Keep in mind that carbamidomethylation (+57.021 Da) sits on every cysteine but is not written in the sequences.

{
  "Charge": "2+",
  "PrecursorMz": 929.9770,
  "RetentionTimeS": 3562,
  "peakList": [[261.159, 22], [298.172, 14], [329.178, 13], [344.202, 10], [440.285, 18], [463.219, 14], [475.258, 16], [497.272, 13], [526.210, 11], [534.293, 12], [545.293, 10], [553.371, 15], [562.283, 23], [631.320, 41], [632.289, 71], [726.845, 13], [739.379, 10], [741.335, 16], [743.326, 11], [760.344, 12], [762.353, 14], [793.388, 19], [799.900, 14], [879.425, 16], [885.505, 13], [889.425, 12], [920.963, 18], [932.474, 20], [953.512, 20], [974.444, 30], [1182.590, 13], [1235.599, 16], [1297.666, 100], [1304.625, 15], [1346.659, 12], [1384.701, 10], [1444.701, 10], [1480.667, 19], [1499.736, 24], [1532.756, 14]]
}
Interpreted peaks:
| m/z | ion |
|---|---|
| 632.289 | y6 |
| 760.344 | y7 +Q |
| 974.444 | y9 +DV |
| 1297.666 | y12 +PLI |
| 1384.701 | y13 +S |
| 1499.736 | y14 +D |
| 799.900 | y15^2 +V |
| 261.159 | b2 +FL |
| 475.258 | b4 +VD |
| 562.283 | b5 +S |
| 885.505 | b8 +PLI |
| 743.326 | y7-17 |
| 1182.590 | y11-18 |
| 534.293 | a5 |
| 920.963 | precursor-18^2 |
Proposed sequence: FLVDSPLIDVQPSGDEK, high
Mods: none
Precursor mass error: +1.8 ppm
Explained intensity: 50%
Neutral mass: 1857.939 Da

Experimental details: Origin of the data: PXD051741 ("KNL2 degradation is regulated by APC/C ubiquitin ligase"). The sample was prepared from Arabidopsis thaliana. Experimental condition: extract: IgG bead affinity purification, in-gel tryptic digest. Digestion protease: trypsin. MS/MS acquired on maXis.